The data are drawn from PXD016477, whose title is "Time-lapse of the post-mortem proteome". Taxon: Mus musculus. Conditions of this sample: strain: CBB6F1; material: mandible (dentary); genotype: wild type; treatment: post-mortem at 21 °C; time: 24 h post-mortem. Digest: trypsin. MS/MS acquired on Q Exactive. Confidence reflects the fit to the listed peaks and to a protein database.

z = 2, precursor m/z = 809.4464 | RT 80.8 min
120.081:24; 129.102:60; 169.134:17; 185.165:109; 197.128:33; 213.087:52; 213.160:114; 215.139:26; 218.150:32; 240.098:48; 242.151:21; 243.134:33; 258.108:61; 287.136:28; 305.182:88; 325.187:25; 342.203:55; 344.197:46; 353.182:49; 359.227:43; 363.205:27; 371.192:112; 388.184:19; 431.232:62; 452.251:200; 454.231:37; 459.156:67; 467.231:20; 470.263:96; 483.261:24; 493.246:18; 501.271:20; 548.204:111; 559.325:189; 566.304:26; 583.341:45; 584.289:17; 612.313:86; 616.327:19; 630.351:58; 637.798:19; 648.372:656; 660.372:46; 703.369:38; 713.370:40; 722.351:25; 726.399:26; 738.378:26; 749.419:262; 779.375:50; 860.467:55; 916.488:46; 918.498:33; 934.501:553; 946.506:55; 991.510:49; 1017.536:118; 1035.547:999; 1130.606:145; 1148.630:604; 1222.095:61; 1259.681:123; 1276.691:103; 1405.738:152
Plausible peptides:
1) VLEQLTGQTPVFSKA (99%)
Mods: none | Formula: C73H120N18O23 | Theoretical neutral mass: 1616.8774 Da | Explained intensity: 78% | Cleavages seen: 10 of 14 | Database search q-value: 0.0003 | Protein match: Large ribosomal subunit protein uL5 (Rpl11, Q9CXW4) | Protein positions: 39-53 | Species: Mus musculus | Measured neutral mass: 1616.878 Da | Specificity: one end was not made by the enzyme | Residues the ladder does not order: V1-L2, G7-Q8, P10-V11, K14-A15
What each peak is: y10 at 1035.547; y6 at 648.372; y11 at 1148.630; y9 at 934.501; y7 at 749.419; y4 at 452.251; int PVFSK at 559.325; y13 at 1405.738; y10-H2O at 1017.536; b2 at 213.160; int LEQ at 371.192; a2 at 185.165; y12 at 1276.691; b4 at 470.263; y3 at 305.182; int PVFS at 431.232; int EQ at 258.108; b3 at 342.203; int LEQ-H2O at 353.182; int EQ-H2O at 240.098; y9-H2O at 916.488; int PVF at 344.197; b5 at 583.341; y13++ at 703.369; int LE at 243.134; int PV at 197.128; y2 at 218.150; int TGQ at 287.136; int FSK at 363.205; y11-NH3++ at 566.304; int LT at 215.139; F immonium at 120.081; int QL at 242.151; int TGQT at 388.184; int PV-CO at 169.134